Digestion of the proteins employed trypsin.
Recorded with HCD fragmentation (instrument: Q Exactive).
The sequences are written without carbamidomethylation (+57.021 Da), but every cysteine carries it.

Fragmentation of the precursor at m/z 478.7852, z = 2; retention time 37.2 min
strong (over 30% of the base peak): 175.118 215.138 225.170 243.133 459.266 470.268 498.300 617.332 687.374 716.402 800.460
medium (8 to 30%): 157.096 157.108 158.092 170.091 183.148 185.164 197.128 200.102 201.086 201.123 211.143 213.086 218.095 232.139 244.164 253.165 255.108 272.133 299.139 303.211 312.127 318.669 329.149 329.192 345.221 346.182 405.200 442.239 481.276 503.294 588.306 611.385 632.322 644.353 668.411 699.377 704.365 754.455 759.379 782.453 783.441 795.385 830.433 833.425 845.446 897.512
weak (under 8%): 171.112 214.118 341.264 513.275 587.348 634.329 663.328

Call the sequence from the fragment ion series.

The precursor's neutral mass is 955.556 Da, given m/z 478.7852 and charge 2+.

y series | from C-terminus | start H2O + H+ (19.018):
y1 175.118: +156.100 = R
y3 346.182: +171.064 = a gap that may be G + N (this step gives no order)
y4 459.266: +113.084 = L/I
y5 588.306: +129.040 = E
y6 687.374: +99.068 = V
y7 800.460: +113.086 = L/I
Subtract the last y ion from the whole peptide (MH+): 156.10 = R

With a proton (1.007) as the starting point, the b ladder from the N-terminus reads:
b 498.300: +497.293 = an unassigned stretch
b 611.385: +113.085 = L/I
b 668.411: +57.026 = G
b 782.453: +114.042 = N
MH+ - H2O - last b ion: 156.10 = R

Calculated mass 955.556 Da; matched peptide RLVEIGNR. The ladders do not distinguish L from I.

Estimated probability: 99%
Identified fragments:
y1-H2O: 157.108
y1-NH3: 158.092
y1: 175.118
b2-NH3: 253.165
y2-NH3: 272.133
a3: 341.264
y3: 346.182
y4-NH3: 442.239
y4: 459.266
precursor-NH3^2: 470.268
b4-NH3: 481.276
b4: 498.300
y5: 588.306
b5: 611.385
b6: 668.411
y6: 687.374
a7: 754.455
b7: 782.453
y7-NH3: 783.441
y7: 800.460